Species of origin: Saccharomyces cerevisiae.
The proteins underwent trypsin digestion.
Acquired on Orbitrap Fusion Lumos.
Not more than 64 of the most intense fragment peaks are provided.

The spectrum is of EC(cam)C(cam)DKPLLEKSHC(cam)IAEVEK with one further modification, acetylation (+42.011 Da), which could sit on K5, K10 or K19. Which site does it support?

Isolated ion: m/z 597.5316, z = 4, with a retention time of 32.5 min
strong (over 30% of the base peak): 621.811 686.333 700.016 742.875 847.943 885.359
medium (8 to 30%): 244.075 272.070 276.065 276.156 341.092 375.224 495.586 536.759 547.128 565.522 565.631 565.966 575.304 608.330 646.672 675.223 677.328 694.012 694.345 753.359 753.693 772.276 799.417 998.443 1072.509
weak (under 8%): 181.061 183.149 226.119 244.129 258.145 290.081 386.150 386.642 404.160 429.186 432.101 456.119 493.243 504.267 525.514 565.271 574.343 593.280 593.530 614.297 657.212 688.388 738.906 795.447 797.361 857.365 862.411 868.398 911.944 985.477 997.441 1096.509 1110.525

The ions y11^2+ at 686.333, y12^2+ at 742.875 and y14^2+ at 847.943 fit K10 and not K5. There is a fit between y9^2+ at 536.759, y5 at 575.304 and y9 at 1072.509 and K10, and none between y9^2+ at 536.759, y5 at 575.304 and y9 at 1072.509 and K19. The position is K10, as in EC(cam)C(cam)DKPLLEK(ac)SHC(cam)IAEVEK.

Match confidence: fairly high
Assigned peaks: 244.129 [int. DK]; 258.145 [y2-H2O]; 272.070 [b2-H2O]; 276.065 [int. C(cam)D]; 276.156 [y2]; 290.081 [b2]; 375.224 [y3]; 386.642 [b6-H2O^2+]; 404.160 [int. C(cam)DK]; 432.101 [b3-H2O]; 493.243 [y8^2+]; 495.586 [y12^3+]; 504.267 [y4]; 536.759 [y9^2+]; 547.128 [b4-H2O]; 565.271 [y18^4+]; 565.522 [y18^4+ M+1]; 565.631 [y14^3+]; 565.966 [y14^3+ M+1]; 575.304 [y5]; 593.280 [p-NH3^4+]; 593.530 [p-NH3^4+ M+1]; 608.330 [y15^3+]; 621.811 [y10^2+]; 646.672 [y16^3+]; 675.223 [b5-H2O]; 677.328 [y11-H2O^2+]; 686.333 [y11^2+]; 688.388 [y6]; 700.016 [y17^3+]; 742.875 [y12^2+]; 753.359 [y18^3+]; 753.693 [y18^3+ M+1]; 772.276 [b6-H2O]; 799.417 [y13^2+]; 847.943 [y14^2+]; 885.359 [b7-H2O]; 985.477 [y8]; 998.443 [b8-H2O]; 1072.509 [y9]